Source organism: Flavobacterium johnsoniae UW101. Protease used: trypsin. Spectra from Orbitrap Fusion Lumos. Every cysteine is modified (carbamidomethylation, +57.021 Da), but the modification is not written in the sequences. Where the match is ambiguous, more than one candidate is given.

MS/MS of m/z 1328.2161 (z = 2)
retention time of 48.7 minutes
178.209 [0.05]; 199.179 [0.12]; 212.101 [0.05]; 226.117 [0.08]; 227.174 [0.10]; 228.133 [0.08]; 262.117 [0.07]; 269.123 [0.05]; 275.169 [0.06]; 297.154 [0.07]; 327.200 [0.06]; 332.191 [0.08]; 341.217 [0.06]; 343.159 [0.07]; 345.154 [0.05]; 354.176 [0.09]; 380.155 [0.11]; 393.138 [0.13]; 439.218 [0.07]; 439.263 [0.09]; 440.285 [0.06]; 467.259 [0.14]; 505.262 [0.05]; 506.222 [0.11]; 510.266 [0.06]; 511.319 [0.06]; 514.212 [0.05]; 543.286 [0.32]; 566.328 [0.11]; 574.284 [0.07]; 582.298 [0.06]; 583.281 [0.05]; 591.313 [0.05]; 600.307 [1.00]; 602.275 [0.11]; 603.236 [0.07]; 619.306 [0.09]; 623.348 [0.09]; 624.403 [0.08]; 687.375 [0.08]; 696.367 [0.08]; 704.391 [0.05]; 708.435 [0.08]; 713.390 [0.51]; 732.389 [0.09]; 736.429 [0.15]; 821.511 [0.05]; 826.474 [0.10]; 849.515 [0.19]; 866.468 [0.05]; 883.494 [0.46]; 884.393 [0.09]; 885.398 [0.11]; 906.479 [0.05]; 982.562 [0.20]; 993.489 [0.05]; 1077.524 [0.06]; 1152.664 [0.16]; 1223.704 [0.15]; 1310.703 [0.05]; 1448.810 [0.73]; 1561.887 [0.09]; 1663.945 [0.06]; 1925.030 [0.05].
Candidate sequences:
1. LLYDNLNFTLPQAGIVGIIGPNGAGK (99%)
Modifications: none
Molecular formula: C122H195N31O35
Calculated mass: 2654.4432 Da
Precursor mass error: -9.6 ppm
Intensity explained: 76%
Neutral mass: 2654.418 Da
Identified fragments:
ion	m/z
a(2)	199.18
int(PN)	212.10
int(PQ)	226.12
b(2)	227.17
int(NL)	228.13
int(NF)	262.12
int(GPN)	269.12
y(3)	275.17
int(PQA)	297.15
int(GIVG)	327.20
y(4)	332.19
int(AGIV)	341.22
int(DNL)	343.16
int(PQAG)	354.18
int(YDN)	393.14
int(PQAGI)	467.26
b(4)	505.26
int(LYDN)	506.22
y(6)	543.29
int(PQAGIV)	566.33
y(7)-NH3	583.28
a(5)	591.31
y(7)	600.31
b(5)-NH3	602.28
b(5)	619.31
y(8)-NH3	696.37
a(6)	704.39
y(8)	713.39
b(6)	732.39
y(9)	826.47
y(10)-NH3	866.47
y(10)	883.49
y(11)	982.56
b(8)	993.49
b(9)-NH3	1077.52
y(13)	1152.66
y(14)	1223.70
y(16)	1448.81
y(17)	1561.89
b(18)-H2O	1925.03